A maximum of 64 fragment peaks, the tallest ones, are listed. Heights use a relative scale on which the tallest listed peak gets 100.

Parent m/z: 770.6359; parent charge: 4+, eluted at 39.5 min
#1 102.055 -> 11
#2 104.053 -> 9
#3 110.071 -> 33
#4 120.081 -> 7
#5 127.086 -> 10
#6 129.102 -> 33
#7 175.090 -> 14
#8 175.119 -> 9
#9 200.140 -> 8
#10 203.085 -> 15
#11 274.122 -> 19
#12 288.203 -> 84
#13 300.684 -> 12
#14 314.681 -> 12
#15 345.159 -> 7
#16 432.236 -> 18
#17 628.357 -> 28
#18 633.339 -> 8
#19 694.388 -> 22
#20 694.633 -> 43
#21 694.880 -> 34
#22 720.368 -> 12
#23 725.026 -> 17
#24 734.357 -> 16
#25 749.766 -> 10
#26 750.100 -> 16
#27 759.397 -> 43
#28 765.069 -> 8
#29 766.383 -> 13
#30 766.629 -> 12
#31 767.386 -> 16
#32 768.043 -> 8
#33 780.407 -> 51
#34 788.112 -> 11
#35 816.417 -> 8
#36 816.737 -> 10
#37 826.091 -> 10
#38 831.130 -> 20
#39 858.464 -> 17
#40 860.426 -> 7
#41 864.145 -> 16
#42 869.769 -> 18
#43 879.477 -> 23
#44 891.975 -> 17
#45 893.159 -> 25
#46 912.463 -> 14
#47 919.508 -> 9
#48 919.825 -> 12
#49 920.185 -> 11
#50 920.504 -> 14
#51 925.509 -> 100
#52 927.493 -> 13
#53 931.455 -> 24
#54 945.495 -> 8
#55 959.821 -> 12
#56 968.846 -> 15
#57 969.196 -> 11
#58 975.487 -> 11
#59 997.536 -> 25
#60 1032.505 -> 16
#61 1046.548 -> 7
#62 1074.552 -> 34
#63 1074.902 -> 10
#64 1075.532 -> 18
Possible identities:
  AMAAKMAELGFRVVSNGTDNHVFMVDLR | 90%
Precursor error: -1.8 ppm
Share of listed intensity explained: 41%
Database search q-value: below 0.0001
Measured neutral mass: 3078.514 Da
Residues the ladder does not order: A1-M2, A7-E8, L9-D19, M24-D26
Interpreted peaks: 175.119 is y1, 288.203 is y2, 633.339 is y5, 780.407 is y6, 879.477 is y7, 759.397 is y20+++, 826.091 is y22+++, 869.769 is y23+++, 912.463 is y24+++, 959.821 is y26+++, 203.085 is b2, 274.122 is b3, 345.159 is b4, 975.487 is b19++, 1032.505 is b20++, 734.357 is b21+++, 767.386 is b22+++, 931.455 is b26+++, 175.090 is a2, 766.383 is p-NH3++++, 102.055 is Imm-E, 104.053 is Imm-M, 110.071 is Imm-H, 120.081 is Imm-F, 766.629 is p-NH3++++ isotope

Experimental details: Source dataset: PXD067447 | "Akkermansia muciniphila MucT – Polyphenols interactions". Sample species: Akkermansia muciniphila ATCC BAA-835. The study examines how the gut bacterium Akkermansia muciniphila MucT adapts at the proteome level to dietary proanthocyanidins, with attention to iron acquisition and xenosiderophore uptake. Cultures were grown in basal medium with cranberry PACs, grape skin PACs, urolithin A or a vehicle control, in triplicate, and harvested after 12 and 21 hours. Protein cleavage by trypsin. The instrument was Orbitrap Exploris 480, and the fragmentation method was HCD.